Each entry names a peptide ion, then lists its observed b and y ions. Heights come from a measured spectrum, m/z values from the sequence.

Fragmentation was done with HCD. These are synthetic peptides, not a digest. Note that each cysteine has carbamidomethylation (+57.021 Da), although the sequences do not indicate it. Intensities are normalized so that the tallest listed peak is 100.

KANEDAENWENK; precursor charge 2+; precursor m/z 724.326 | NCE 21
[
• (147.113, 13) y1
• (200.139, 8) b2
• (261.156, 100) y2
• (390.198, 20) y3
• (443.225, 11) b4
• (558.252, 58) b5
• (576.278, 11) y4
• (629.289, 8) b6
• (660.279, 9) y11²⁺
• (690.321, 47) y5
• (758.332, 44) b7
• (819.363, 10) y6
• (872.374, 19) b8
• (890.400, 58) y7
• (1005.427, 37) y8
• (1058.454, 19) b9
• (1187.496, 73) b10
• (1248.513, 34) y10
• (1301.539, 23) b11
• (1319.550, 60) y11
]

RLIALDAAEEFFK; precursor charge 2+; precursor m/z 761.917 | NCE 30
[
• (147.113, 70) y1
• (294.181, 93) y2
• (377.235, 16) b7²⁺
• (383.277, 5) b3
• (412.753, 17) b8²⁺
• (441.250, 47) y3
• (454.314, 6) b4
• (477.274, 19) b9²⁺
• (541.796, 13) b10²⁺
• (567.398, 11) b5
• (570.292, 27) y4
• (682.425, 57) b6
• (699.335, 9) y5
• (770.372, 7) y6
• (824.499, 36) b8
• (841.409, 25) y7
• (953.541, 47) b9
• (956.436, 5) y8
• (1082.584, 100) b10
• (1140.557, 8) y10
• (1229.652, 57) b11
• (1253.641, 4) y11
• (1376.721, 27) b12
]

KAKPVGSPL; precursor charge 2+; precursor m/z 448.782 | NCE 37
[
• (132.102, 1) y1
• (200.139, 6) b2
• (229.155, 100) y2
• (316.187, 3) y3
• (328.234, 9) b3
• (383.235, 2) b8²⁺
• (425.287, 2) b4
• (524.355, 3) b5
• (569.329, 5) y6
• (581.377, 3) b6
• (668.409, 17) b7
• (697.424, 2) y7
• (768.461, 2) y8
]

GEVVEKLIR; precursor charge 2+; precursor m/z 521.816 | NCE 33
[
• (175.119, 15) y1
• (187.071, 51) b2
• (265.195, 1) y4²⁺
• (286.140, 50) b3
• (288.203, 8) y2
• (329.716, 3) y5²⁺
• (379.250, 30) y6²⁺
• (385.208, 6) b4
• (401.287, 20) y3
• (428.784, 52) y7²⁺
• (493.306, 5) y8²⁺
• (514.251, 2) b5
• (529.382, 45) y4
• (658.425, 100) y5
• (755.430, 4) b7
• (757.493, 94) y6
• (856.561, 35) y7
• (868.514, 2) b8
]

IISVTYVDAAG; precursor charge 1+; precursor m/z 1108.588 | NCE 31
[
• (147.076, 6) y2
• (218.114, 3) y3
• (227.175, 100) b2
• (314.207, 81) b3
• (333.140, 11) y4
• (514.324, 48) b5
• (595.272, 8) y6
• (677.387, 34) b6
• (776.455, 16) b7
• (891.482, 16) b8
• (962.519, 8) b9
]

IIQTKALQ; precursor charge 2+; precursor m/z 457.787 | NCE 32
[
• (147.076, 48) y1
• (227.175, 43) b2
• (230.150, 17) y4²⁺
• (260.160, 11) y2
• (331.198, 6) y3
• (344.703, 4) y6²⁺
• (355.234, 7) b3
• (401.245, 11) y7²⁺
• (456.282, 3) b4
• (459.293, 39) y4
• (560.340, 67) y5
• (584.377, 3) b5
• (655.414, 22) b6
• (688.399, 100) y6
• (801.483, 24) y7
]

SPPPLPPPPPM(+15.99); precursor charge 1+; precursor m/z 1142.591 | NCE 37
[
• (166.053, 4) y1
• (185.092, 11) b2
• (263.106, 41) y2
• (282.145, 19) b3
• (360.159, 97) y3
• (379.198, 12) b4
• (457.212, 100) y4
• (492.282, 11) b5
• (554.264, 58) y5
• (589.334, 9) b6
• (651.317, 25) y6
• (686.387, 7) b7
]

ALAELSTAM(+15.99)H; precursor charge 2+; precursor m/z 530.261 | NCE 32
[
• (156.077, 30) y1
• (185.128, 100) b2
• (256.166, 33) b3
• (303.112, 28) y2
• (338.160, 4) y6²⁺
• (374.149, 20) y3
• (385.208, 20) b4
• (402.681, 13) y7²⁺
• (438.200, 13) y8²⁺
• (475.197, 21) y4
• (494.742, 5) y9²⁺
• (498.292, 2) b5
• (562.229, 70) y5
• (675.313, 54) y6
• (686.372, 3) b7
• (757.409, 3) b8
• (804.356, 27) y7
• (875.393, 62) y8
• (904.444, 4) b9
]

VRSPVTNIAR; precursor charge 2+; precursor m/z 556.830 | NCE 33
[
• (175.119, 69) y1
• (256.177, 27) b2
• (343.209, 19) b3
• (377.714, 7) b7²⁺
• (385.730, 10) y7²⁺
• (429.246, 9) y8²⁺
• (507.296, 8) y9²⁺
• (539.330, 17) b5
• (574.331, 20) y5
• (640.378, 10) b6
• (673.399, 5) y6
• (754.421, 41) b7
• (770.452, 71) y7
• (857.484, 100) y8
• (867.505, 17) b8
• (938.542, 28) b9
]

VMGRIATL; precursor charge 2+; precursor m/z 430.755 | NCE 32
[
• (132.102, 24) y1
• (231.116, 4) b2
• (233.150, 10) y2
• (381.221, 2) y7²⁺
• (444.239, 7) b4
• (557.323, 2) b5
• (628.360, 12) b6
• (630.393, 100) y6
• (729.408, 7) b7
• (761.434, 88) y7
]